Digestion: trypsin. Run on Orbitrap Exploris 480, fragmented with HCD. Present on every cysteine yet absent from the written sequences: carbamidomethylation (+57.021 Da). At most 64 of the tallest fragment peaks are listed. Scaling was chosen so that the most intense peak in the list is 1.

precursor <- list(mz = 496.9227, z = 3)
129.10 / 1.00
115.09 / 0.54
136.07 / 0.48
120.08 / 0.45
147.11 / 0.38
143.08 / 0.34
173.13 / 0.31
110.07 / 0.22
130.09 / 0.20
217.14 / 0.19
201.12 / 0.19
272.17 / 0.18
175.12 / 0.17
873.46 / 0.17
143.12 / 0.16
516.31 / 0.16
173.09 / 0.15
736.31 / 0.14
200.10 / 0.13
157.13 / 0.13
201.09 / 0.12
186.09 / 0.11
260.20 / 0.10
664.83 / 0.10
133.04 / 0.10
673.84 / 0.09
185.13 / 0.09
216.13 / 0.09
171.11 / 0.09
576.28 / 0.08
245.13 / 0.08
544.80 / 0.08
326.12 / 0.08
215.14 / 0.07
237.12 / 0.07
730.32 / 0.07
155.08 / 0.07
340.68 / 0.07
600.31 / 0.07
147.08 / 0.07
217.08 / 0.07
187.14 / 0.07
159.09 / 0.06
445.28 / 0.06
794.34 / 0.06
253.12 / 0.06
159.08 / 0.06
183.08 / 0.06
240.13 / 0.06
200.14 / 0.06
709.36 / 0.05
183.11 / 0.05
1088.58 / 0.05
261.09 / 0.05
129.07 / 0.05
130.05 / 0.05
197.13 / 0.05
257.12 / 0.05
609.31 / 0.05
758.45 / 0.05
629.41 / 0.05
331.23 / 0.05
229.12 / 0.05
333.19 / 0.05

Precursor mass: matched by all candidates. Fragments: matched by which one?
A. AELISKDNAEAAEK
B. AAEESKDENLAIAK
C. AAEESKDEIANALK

Answer: C (AAEESKDEIANALK). How many b and y ions does each candidate match? 3 for A, 11 for B and 13 for C.

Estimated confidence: 99%
Peak identities:
m/z 129.10: y1-H2O
m/z 115.09: a2
m/z 147.11: y1
m/z 143.08: b2
m/z 130.09: y1-NH3
m/z 873.46: y8
m/z 516.31: y5
m/z 260.20: y2
m/z 664.83: y12-H2O++
m/z 673.84: y12++
m/z 544.80: y10++
m/z 600.31: y11-H2O++
m/z 445.28: y4
m/z 709.36: y13++
m/z 1088.58: y10
m/z 257.12: internal ANA
m/z 609.31: y11++
m/z 758.45: y7
m/z 331.23: y3